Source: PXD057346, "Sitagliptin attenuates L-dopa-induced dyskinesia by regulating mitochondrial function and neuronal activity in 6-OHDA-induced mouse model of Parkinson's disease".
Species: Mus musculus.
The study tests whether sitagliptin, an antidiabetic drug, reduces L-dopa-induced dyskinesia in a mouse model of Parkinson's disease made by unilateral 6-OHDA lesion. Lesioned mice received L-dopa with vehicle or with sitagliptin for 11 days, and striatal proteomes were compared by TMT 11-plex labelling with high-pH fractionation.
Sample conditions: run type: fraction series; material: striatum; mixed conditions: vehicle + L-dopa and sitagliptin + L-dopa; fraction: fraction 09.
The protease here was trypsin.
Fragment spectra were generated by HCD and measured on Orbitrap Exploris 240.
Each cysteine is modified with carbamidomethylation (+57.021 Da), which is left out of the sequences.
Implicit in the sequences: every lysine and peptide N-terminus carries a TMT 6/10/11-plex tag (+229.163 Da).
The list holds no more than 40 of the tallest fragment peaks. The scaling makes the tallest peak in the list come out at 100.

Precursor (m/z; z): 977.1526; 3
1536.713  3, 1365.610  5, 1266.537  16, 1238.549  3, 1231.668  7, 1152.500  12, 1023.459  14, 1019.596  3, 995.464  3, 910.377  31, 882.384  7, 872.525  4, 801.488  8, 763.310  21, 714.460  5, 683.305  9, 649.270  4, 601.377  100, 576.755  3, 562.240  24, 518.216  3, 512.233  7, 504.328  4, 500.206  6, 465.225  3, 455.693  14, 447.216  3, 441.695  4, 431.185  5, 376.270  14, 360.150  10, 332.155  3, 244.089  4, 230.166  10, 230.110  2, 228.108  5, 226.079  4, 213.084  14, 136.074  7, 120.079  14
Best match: GCDSNFIENVLGYPDFASIPQK
Confidence: 0.99
PTMs: only the fixed ones
Chemical formula: C126[13C]8H203N29[15N]2O40S
Matched intensity: 86%
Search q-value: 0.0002
Protein: SEC24 homolog B, COPII coat complex component (Sec24b, Q80ZX0)
Residues: 1157-1178
Taxon: Mus musculus
Precursor neutral mass: 2928.436 Da
Order not shown by the fragments: G1-C2, L11-Y13, P14-D15
Peak assignments:
1536.713  3 <?>, 1365.610  5 <b10>, 1266.537  16 <b9>, 1238.549  3 <a9>, 1231.668  7 <y9>, 1152.500  12 <b8>, 1023.459  14 <b7>, 1019.596  3 <y7>, 995.464  3 <a7>, 910.377  31 <b6>, 882.384  7 <a6>, 872.525  4 <y6>, 801.488  8 <y5>, 763.310  21 <b5>, 714.460  5 <y4>, 683.305  9 <?>, 649.270  4 <b4>, 601.377  100 <y3>, 576.755  3 <?>, 562.240  24 <b3>, 518.216  3 <int. PDFAS>, 512.233  7 <?>, 504.328  4 <y2>, 500.206  6 <?>, 465.225  3 <?>, 455.693  14 <?>, 447.216  3 <b2>, 441.695  4 <?>, 431.185  5 <int. PDFA>, 376.270  14 <y1>, 360.150  10 <int. PDF>, 332.155  3 <?>, 244.089  4 <int. EN>, 230.166  10 <whole tag>, 230.110  2 <?>, 228.108  5 <?>, 226.079  4 <int. EN-H2O>, 213.084  14 <int. PD>, 136.074  7 <imm Y>, 120.079  14 <imm F>